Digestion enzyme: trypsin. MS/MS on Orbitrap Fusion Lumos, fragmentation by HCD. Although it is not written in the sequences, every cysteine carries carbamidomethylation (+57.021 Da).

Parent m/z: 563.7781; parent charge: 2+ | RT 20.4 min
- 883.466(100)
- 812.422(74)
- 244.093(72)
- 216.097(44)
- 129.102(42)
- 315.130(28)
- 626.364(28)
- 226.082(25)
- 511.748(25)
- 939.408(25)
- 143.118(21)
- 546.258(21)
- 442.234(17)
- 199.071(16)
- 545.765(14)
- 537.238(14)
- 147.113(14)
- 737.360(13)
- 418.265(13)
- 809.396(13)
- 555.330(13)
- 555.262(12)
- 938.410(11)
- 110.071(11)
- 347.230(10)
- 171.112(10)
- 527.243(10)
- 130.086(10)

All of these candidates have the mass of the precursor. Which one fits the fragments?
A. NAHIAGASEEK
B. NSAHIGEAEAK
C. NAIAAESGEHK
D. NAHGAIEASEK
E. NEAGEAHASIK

Answer E: NEAGEAHASIK.

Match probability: 99%
Peak labels:
* 147.113 = y1
* 347.230 = y3
* 418.265 = y4
* 555.330 = y5
* 626.364 = y6
* 812.422 = y8
* 883.466 = y9
* 442.234 = y9++
* 244.093 = b2
* 315.130 = b3
* 129.102 = y1-H2O
* 130.086 = y1-NH3
* 226.082 = b2-H2O
* 216.097 = a2
* 555.262 = p-NH3++
* 110.071 = H immonium